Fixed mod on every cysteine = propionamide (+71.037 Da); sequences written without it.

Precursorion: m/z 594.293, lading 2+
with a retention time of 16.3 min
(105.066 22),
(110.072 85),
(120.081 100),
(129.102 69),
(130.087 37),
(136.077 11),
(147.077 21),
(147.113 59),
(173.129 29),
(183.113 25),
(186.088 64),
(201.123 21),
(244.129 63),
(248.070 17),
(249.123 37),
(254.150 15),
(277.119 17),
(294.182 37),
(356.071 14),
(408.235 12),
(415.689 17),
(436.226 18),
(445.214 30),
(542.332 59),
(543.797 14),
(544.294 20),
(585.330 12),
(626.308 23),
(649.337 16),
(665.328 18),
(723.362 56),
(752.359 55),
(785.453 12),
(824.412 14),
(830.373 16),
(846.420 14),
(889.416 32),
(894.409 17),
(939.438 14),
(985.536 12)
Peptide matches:
#1 ANIHSGQGEFK - 0.99
Modifications: none
Theoretical neutral mass: 1186.5731 Da
Share of listed intensity explained: 54%
Cleavages seen: 6 of 10
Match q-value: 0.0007
Peptide ends: one end was not made by the enzyme
Residues the ladder does not order: A1-N2, G6-E9
Peak identities: 110.072: immonium H; 120.081: immonium F; 129.102: y(1)-H2O; 130.087: y(1)-NH3; 147.113: y(1); 186.088: b(2); 249.123: internal EF-CO; 277.119: internal EF; 294.182: y(2); 445.214: y(8)++; 665.328: y(6); 752.359: y(7); 889.416: y(8); 894.409: b(9)

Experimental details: Peptides were generated by digestion with trypsin. MS used: Q Exactive.